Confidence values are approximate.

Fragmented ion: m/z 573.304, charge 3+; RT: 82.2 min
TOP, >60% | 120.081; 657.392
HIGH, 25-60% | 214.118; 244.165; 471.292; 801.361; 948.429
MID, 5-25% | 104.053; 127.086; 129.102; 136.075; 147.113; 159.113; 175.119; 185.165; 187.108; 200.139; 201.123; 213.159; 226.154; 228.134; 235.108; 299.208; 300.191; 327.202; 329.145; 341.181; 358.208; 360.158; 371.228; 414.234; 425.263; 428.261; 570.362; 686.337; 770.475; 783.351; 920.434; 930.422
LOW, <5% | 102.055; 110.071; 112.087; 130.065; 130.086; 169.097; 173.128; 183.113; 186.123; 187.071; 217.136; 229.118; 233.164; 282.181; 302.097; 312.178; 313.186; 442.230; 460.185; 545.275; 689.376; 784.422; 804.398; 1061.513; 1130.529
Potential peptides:
* KLEEGEDFLSVLNPK	confident
Modified residues: none
Elemental formula: C77H124N18O26
Theoretical neutral mass: 1716.8934 Da
Explained intensity: 79%
Bond coverage: 10 of 14
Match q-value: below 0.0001
Neutral mass: 1716.890 Da
Residues the ladder does not order: K1-E3, E4-E6
Annotated peaks:
imm(E) 102.06
imm(F) 120.08
y1-H2O+ 129.10
y1-NH3+ 130.09
y1+ 147.11
int(SV-CO) 159.11
int(SV-H2O) 169.10
int(LS-CO) 173.13
int(LS-H2O) 183.11
int(VL-CO) 185.17
int(EG) 187.07
int(SV) 187.11
int(LN-CO) 200.14
int(LS) 201.12
int(VL) 213.16
y2-H2O+ 226.15
int(LN) 228.13
y2+ 244.17
int(LSV-H2O) 282.18
int(LSV) 300.19
int(GED) 302.10
int(VLN) 327.20
y3-NH3+ 341.18
y3+ 358.21
b3+ 371.23
int(SVLN) 414.23
y4+ 471.29
y5+ 570.36
y6+ 657.39
b6+ 686.34
y7+ 770.48
b7-H2O+ 783.35
b7+ 801.36
a8+ 920.43
b8-H2O+ 930.42
b8+ 948.43
b9+ 1061.51
b10-H2O+ 1130.53

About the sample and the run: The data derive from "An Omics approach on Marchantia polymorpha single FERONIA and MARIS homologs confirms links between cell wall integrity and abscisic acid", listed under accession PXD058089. The sample derives from Marchantia polymorpha. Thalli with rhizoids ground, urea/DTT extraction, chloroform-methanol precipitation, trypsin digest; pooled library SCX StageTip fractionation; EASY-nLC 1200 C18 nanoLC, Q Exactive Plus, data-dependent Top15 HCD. Recorded for this sample: run type: fraction series; material: thallus with rhizoids; pooled conditions: Tak-1, Tak-2, Mpfer-1, Mpmri-1; extract: strong cation exchange fractionation; fraction: SCX fraction 8. Digestion enzyme: trypsin. Spectra were recorded on Q Exactive Plus using HCD fragmentation.